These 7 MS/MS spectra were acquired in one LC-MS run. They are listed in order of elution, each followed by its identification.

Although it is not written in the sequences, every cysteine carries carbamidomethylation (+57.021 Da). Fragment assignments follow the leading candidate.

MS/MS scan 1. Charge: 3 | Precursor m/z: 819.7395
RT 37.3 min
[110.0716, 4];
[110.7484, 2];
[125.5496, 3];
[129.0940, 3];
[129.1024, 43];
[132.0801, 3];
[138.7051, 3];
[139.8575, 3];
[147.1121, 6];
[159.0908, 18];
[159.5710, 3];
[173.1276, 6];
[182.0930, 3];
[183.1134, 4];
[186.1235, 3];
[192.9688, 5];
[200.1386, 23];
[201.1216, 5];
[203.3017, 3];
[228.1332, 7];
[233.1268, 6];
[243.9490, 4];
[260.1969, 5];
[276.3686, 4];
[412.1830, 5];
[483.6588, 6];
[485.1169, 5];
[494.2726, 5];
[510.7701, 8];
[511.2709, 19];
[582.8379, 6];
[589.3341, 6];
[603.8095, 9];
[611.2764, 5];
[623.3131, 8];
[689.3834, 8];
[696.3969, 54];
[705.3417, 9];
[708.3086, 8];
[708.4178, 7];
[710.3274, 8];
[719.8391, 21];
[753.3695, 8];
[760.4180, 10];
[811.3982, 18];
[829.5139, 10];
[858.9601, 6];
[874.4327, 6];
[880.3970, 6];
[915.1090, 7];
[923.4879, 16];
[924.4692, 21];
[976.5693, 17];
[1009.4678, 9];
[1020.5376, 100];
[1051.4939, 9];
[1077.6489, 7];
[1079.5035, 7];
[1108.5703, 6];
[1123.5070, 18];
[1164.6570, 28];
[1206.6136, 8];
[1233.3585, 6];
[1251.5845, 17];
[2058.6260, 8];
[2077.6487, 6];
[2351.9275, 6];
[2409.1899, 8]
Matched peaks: 147.1121 y1 +K, 260.1969 y2 +I, 689.3834 y7, 760.4180 y8 +A, 923.4879 y9 +Y, 1020.5376 y10 +P, 510.7701 y10^2, 1206.6136 y11 +W, 603.8095 y11^2, 1079.5035 y20^2, 201.1216 b2 +VT, 494.2726 b5 +VGH, 623.3131 b6 +E, 1009.4678 b9 +QEE, 1123.5070 b11 +GG, 1251.5845 b12 +K, 129.1024 y1-H2O, 183.1134 b2-H2O, 710.3274 b13-H2O^2, 173.1276 a2, 110.0716 immonium H, 159.0908 immonium W
Best candidate: VTVGHEQEEGGKWPYAGTAEAIK
Estimated confidence: 99%
Mods: none
Calculated mass: 2456.1972 Da
Precursor neutral mass: 2456.197 Da
Order not fixed by the main ion series: V1-T2, G4-H5, Q7-E9, G17-A21

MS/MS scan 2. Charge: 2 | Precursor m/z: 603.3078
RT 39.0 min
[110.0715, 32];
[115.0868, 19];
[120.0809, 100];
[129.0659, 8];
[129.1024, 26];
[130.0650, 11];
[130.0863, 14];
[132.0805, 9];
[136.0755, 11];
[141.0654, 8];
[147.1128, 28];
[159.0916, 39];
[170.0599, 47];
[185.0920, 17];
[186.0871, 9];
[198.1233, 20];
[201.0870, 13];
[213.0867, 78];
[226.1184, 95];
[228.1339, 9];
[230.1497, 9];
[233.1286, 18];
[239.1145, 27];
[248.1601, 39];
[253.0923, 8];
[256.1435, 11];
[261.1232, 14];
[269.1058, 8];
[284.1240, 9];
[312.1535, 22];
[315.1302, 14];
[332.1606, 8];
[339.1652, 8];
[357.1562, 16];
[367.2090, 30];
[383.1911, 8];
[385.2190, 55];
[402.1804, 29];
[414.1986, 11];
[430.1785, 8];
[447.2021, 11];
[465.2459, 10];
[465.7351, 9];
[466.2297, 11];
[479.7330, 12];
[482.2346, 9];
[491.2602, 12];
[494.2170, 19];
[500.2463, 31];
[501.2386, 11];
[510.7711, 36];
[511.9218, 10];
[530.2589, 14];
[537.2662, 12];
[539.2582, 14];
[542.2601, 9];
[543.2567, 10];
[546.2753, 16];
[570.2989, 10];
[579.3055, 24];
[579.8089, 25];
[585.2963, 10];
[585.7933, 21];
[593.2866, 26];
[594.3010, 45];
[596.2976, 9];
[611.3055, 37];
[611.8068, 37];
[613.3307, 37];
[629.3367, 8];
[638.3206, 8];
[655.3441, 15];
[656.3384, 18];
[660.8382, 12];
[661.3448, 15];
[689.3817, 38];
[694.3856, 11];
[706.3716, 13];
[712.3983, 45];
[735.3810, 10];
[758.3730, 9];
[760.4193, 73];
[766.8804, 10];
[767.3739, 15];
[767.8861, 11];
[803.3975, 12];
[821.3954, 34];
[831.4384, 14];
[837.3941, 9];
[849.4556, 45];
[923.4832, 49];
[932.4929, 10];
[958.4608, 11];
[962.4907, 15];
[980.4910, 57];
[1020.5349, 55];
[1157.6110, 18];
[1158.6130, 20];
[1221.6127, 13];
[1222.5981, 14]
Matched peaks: 147.1128 y1 +K, 248.1601 y2 +T, 385.2190 y3 +H, 500.2463 y4 +D, 613.3307 y5 +I, 712.3983 y6 +V, 849.4556 y7 +H, 980.4910 y8 +M, 226.1184 b2 +PQ, 357.1562 b3 +M, 494.2170 b4 +H, 593.2866 b5 +V, 706.3716 b6 +I, 821.3954 b7 +D, 958.4608 b8 +H, 479.7330 b8^2, 530.2589 b9^2 +T, 129.1024 y1-H2O, 130.0863 y1-NH3, 230.1497 y2-H2O, 367.2090 y3-H2O, 482.2346 y4-H2O, 596.2976 y5-NH3, 694.3856 y6-H2O, 831.4384 y7-H2O, 962.4907 y8-H2O, 198.1233 a2, 594.3010 precursor-H2O^2, 465.2459 int. HVID, 110.0715 immonium H
Best candidate: PQMHVIDHTK
Estimated confidence: 99%
Mods: none
Calculated mass: 1204.6023 Da
Precursor neutral mass: 1204.601 Da
Order not fixed by the main ion series: P1-Q2

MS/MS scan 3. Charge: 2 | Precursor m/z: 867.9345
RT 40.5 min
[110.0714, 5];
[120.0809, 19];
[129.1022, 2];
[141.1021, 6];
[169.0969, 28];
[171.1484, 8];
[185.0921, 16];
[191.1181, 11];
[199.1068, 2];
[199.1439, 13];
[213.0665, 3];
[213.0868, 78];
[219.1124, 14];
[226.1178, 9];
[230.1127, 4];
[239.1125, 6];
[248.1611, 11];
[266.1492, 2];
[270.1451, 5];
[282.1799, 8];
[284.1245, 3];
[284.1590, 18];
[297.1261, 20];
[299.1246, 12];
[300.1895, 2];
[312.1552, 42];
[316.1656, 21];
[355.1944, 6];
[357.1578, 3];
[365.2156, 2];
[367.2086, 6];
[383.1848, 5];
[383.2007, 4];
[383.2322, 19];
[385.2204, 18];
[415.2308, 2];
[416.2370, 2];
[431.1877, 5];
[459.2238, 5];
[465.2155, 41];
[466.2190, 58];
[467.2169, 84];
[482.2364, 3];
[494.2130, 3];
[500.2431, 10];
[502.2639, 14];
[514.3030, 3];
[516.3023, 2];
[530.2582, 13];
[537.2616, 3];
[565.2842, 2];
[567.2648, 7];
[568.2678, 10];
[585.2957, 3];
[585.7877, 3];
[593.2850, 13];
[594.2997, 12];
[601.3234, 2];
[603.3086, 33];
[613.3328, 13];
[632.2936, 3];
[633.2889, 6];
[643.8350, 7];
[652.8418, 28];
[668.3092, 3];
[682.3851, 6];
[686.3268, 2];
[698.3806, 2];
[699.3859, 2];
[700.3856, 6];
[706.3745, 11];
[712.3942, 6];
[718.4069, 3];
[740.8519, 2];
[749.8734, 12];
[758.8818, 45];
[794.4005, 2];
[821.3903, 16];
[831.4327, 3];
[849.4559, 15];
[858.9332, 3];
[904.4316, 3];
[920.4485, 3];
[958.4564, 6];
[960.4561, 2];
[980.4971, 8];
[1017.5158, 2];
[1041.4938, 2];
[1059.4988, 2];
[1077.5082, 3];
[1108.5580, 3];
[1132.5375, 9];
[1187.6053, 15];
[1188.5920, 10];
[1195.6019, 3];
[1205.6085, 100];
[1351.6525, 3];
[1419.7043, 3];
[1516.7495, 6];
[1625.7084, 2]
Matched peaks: 248.1611 y2 +TK, 385.2204 y3 +H, 500.2431 y4 +D, 613.3328 y5 +I, 712.3942 y6 +V, 849.4559 y7 +H, 980.4971 y8 +M, 1108.5580 y9 +Q, 1205.6085 y10 +P, 603.3086 y10^2, 652.8418 y11^2 +V, 1419.7043 y12 +D, 1516.7495 y13 +P, 758.8818 y13^2, 794.4005 y14^2 +A, 219.1124 b2 +FA, 316.1656 b3 +P, 431.1877 b4 +D, 530.2582 b5 +V, 129.1022 y1-H2O, 367.2086 y3-H2O, 482.2364 y4-H2O, 1187.6053 y10-H2O, 1188.5920 y10-NH3, 594.2997 y10-H2O^2, 643.8350 y11-H2O^2, 749.8734 y13-H2O^2, 191.1181 a2, 502.2639 a5, 858.9332 precursor-H2O^2, 141.1021 int. AP-CO, 169.0969 int. AP, 185.0921 int. PD-CO, 213.0868 int. PD, 226.1178 int. PQ, 239.1125 int. HT, 284.1245 int. APD, 312.1552 int. PDV, 357.1578 int. PQM, 593.2850 int. PQMHV, 668.3092 int. PDVPQM, 706.3745 int. PQMHVI, 110.0714 immonium H, 120.0809 immonium F
Best candidate: FAPDVPQMHVIDHTK
Estimated confidence: 99%
Mods: none
Calculated mass: 1733.8559 Da
Precursor neutral mass: 1733.854 Da
Order not fixed by the main ion series: T14-K15

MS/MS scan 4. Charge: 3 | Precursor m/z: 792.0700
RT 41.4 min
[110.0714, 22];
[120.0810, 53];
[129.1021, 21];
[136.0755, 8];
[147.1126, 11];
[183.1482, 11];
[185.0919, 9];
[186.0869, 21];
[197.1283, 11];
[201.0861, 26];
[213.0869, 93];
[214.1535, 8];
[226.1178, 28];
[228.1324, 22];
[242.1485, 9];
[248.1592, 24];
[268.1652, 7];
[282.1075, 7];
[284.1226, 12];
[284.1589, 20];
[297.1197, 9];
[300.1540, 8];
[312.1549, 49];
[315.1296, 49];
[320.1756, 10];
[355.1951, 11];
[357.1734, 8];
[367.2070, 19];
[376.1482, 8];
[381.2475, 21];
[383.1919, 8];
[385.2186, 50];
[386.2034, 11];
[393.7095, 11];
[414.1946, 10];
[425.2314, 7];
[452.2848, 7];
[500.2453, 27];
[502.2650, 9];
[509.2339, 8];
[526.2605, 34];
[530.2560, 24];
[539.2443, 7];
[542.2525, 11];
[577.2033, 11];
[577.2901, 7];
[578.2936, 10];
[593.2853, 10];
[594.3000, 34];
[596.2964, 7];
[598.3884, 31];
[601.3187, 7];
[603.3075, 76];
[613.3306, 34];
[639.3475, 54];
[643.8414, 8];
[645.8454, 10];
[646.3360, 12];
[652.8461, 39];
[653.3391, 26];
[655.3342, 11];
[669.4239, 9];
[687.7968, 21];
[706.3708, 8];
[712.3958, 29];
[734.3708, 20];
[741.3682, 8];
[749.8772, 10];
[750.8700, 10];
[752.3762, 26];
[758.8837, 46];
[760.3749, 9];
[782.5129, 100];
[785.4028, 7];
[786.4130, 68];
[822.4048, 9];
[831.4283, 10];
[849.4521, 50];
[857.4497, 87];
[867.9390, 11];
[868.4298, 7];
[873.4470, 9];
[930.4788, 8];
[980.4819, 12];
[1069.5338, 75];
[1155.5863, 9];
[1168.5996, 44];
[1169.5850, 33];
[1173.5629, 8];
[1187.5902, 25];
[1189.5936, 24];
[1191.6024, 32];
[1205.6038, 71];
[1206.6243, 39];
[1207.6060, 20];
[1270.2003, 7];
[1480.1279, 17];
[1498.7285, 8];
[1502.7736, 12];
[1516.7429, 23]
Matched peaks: 147.1126 y1 +K, 248.1592 y2 +T, 385.2186 y3 +H, 500.2453 y4 +D, 613.3306 y5 +I, 712.3958 y6 +V, 849.4521 y7 +H, 425.2314 y7^2, 980.4819 y8 +M, 1205.6038 y10 +PQ, 603.3075 y10^2, 652.8461 y11^2 +V, 1516.7429 y13 +PD, 758.8837 y13^2, 867.9390 y15^2 +FA, 1169.5850 b11, 129.1021 y1-H2O, 367.2070 y3-H2O, 596.2964 y5-NH3, 1187.5902 y10-H2O, 594.3000 y10-H2O^2, 643.8414 y11-H2O^2, 1498.7285 y13-H2O, 749.8772 y13-H2O^2, 785.4028 y14-H2O^2, 282.1075 b3-H2O, 509.2339 b5-H2O, 284.1226 int. APD, 300.1540 int. AEV, 312.1549 int. PDV, 357.1734 int. EVQ, 383.1919 int. APDV, 593.2853 int. PQMHV, 706.3708 int. PQMHVI, 110.0714 immonium H, 120.0810 immonium F
Best candidate: (ac)-GAEVQIFAPDVPQMHVIDHTK
Estimated confidence: 99%
Mods: acetylation on the N-terminus
Calculated mass: 2373.1787 Da
Precursor neutral mass: 2373.188 Da
Order not fixed by the main ion series: G1-I6, F7-A8, P9-D10, P12-Q13

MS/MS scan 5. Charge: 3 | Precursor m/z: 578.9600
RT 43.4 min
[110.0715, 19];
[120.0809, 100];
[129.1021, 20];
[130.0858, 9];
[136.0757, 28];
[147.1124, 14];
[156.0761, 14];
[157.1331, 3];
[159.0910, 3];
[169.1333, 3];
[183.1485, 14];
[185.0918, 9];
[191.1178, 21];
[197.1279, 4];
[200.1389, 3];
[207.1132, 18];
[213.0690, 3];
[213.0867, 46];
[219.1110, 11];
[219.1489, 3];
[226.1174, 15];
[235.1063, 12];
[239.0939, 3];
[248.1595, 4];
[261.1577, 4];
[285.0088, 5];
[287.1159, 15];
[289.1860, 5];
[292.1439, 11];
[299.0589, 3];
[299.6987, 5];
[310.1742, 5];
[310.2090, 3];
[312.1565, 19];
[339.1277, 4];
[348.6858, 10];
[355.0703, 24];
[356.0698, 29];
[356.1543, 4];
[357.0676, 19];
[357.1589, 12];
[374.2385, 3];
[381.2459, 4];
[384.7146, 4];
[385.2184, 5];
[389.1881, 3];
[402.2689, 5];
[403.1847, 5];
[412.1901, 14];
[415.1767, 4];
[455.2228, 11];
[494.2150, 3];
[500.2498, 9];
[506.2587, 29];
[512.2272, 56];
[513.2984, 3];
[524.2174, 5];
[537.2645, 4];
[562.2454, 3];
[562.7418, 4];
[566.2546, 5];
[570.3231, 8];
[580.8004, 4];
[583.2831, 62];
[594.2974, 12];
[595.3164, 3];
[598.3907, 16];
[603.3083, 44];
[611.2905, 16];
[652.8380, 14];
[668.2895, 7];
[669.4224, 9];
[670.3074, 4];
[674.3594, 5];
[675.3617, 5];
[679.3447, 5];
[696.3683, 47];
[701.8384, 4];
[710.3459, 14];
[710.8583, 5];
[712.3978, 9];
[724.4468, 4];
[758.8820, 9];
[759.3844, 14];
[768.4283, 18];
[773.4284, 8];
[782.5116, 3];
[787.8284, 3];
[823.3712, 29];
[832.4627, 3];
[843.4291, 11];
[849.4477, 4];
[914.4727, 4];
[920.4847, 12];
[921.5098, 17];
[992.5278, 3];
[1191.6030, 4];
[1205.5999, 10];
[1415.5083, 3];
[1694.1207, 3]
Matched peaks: 147.1124 y1 +K, 248.1595 y2 +T, 385.2184 y3 +H, 500.2498 y4 +D, 712.3978 y6 +VI, 849.4477 y7 +H, 1205.5999 y10 +PQM, 603.3083 y10^2, 652.8380 y11^2 +V, 710.3459 y12^2 +D, 758.8820 y13^2 +P, 506.2587 y13^3, 219.1110 b2 +FA, 129.1021 y1-H2O, 130.0858 y1-NH3, 595.3164 y5-H2O, 594.2974 y10-H2O^2, 701.8384 y12-NH3^2, 191.1178 a2, 312.1565 int. PDV, 357.1589 int. PQM, 494.2150 int. PQMH, 537.2645 int. PDVPQ, 110.0715 immonium H, 120.0809 immonium F, 759.3844 y13^2 isotope
Best candidate: FAPDVPQMHVIDHTK
Estimated confidence: 99%
Mods: none
Calculated mass: 1733.8559 Da
Precursor neutral mass: 1733.858 Da
Order not fixed by the main ion series: F1-A2, P6-M8, V10-I11

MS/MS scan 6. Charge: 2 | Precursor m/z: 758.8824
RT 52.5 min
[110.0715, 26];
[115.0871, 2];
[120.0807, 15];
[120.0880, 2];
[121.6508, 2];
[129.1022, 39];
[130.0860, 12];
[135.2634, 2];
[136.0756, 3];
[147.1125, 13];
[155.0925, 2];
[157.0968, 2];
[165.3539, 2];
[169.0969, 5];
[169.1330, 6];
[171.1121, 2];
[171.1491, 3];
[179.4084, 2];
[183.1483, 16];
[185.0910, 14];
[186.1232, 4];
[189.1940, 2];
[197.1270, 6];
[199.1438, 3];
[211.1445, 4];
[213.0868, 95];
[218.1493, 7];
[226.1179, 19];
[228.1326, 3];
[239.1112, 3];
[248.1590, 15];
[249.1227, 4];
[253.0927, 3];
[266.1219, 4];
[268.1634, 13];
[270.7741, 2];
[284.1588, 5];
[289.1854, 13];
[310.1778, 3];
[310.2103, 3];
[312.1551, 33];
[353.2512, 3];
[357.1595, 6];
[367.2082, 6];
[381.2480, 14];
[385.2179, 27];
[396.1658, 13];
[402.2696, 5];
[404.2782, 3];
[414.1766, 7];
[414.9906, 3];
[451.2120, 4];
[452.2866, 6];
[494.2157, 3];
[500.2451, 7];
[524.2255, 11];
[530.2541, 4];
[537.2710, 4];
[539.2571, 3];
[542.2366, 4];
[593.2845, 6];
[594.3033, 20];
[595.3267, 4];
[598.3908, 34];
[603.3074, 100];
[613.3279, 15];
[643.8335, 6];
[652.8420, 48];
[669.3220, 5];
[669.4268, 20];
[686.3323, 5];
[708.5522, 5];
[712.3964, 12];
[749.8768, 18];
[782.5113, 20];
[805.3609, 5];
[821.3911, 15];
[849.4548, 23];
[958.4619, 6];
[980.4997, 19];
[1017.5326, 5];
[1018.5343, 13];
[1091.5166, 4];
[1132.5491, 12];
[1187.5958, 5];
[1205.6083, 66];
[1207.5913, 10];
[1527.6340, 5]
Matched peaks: 147.1125 y1 +K, 248.1590 y2 +T, 385.2179 y3 +H, 500.2451 y4 +D, 613.3279 y5 +I, 712.3964 y6 +V, 849.4548 y7 +H, 980.4997 y8 +M, 1205.6083 y10 +PQ, 603.3074 y10^2, 652.8420 y11^2 +V, 213.0868 b2 +PD, 312.1551 b3 +V, 537.2710 b5 +PQ, 805.3609 b7 +MH, 1132.5491 b10 +VID, 129.1022 y1-H2O, 130.0860 y1-NH3, 367.2082 y3-H2O, 1091.5166 y9-NH3, 1187.5958 y10-H2O, 594.3033 y10-H2O^2, 643.8335 y11-H2O^2, 185.0910 a2, 284.1588 a3, 749.8768 precursor-H2O^2, 169.1330 int. VP-CO, 197.1270 int. VP, 226.1179 int. PQ, 239.1112 int. HT, 253.0927 int. DH, 357.1595 int. PQM, 494.2157 int. PQMH, 593.2845 int. PQMHV, 110.0715 immonium H
Best candidate: PDVPQMHVIDHTK
Estimated confidence: 99%
Mods: none
Calculated mass: 1515.7504 Da
Precursor neutral mass: 1515.750 Da
Order not fixed by the main ion series: P1-D2, P4-Q5

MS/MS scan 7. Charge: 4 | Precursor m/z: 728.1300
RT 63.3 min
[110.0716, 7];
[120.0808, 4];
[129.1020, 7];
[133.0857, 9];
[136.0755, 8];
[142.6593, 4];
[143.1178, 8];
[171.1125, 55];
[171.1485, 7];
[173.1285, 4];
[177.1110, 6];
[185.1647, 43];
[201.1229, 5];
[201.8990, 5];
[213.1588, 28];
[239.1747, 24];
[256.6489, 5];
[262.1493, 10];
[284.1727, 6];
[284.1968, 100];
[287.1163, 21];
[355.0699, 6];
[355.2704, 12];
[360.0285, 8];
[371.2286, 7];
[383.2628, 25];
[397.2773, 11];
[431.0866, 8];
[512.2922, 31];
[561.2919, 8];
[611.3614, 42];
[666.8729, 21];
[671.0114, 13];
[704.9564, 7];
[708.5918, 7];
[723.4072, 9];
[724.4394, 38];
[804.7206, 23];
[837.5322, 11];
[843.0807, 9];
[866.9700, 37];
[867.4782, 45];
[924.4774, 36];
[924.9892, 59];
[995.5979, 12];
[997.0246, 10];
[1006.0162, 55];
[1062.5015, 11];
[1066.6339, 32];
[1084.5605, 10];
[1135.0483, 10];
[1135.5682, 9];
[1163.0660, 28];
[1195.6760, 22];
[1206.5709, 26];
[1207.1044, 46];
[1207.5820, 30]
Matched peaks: 262.1493 y2 +SR, 512.2922 y4 +HL, 256.6489 y4^2, 611.3614 y5 +V, 724.4394 y6 +L, 837.5322 y7 +I, 995.5979 y9 +SA, 1066.6339 y10 +A, 1195.6760 y11 +E, 666.8729 y12^2 +H, 723.4072 y13^2 +I, 866.9700 y16^2 +GTE, 924.4774 y17^2 +D, 1006.0162 y18^2 +Y, 671.0114 y18^3, 997.0246 y18-H2O^2, 397.2773 int. AILV, 110.0716 immonium H, 136.0755 immonium Y, 867.4782 y16^2 isotope
Best candidate: (ac)-ALVLSGCGVYDGTEIHEASAILVHLSR
Estimated confidence: 90%
Mods: acetylation on the N-terminus
Calculated mass: 2908.4753 Da
Precursor neutral mass: 2908.491 Da
Order not fixed by the main ion series: A1-V9, G12-E14, S19-A20, H24-L25, S26-R27

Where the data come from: The sample was obtained from Homo sapiens. The data were collected using HCD fragmentation.